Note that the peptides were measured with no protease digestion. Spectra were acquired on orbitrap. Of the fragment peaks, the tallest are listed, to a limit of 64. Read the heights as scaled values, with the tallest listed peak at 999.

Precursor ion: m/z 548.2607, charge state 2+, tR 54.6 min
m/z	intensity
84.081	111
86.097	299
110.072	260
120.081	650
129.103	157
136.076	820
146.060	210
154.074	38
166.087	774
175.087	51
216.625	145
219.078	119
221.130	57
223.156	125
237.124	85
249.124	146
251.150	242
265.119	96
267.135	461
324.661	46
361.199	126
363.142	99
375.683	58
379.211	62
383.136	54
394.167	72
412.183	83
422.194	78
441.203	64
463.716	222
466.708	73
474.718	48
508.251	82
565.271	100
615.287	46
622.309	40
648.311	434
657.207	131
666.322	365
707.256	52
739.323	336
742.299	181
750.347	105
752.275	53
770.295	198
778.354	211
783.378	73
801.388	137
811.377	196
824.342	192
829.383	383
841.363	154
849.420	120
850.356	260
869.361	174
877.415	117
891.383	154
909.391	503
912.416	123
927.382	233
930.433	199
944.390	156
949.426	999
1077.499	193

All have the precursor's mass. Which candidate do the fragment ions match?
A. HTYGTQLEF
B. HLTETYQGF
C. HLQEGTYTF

Selected: C, HLQEGTYTF.

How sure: high
Explained peaks: immonium L/I (86.097) | immonium H (110.072) | immonium F (120.081) | immonium Y (136.076) | y1 (166.087) | a2 (223.156) | int(TY-CO) (237.124) | y2-H2O (249.124) | b2 (251.150) | int(TY) (265.119) | y2 (267.135) | b6-H2O++ (324.661) | b3-H2O (361.199) | b3 (379.211) | y3-H2O (412.183) | b4 (508.251) | b5 (565.271) | b6-H2O (648.311) | b6 (666.322) | a7 (801.388) | b7-H2O (811.377) | b7 (829.383) | b8-H2O (912.416) | b8 (930.433)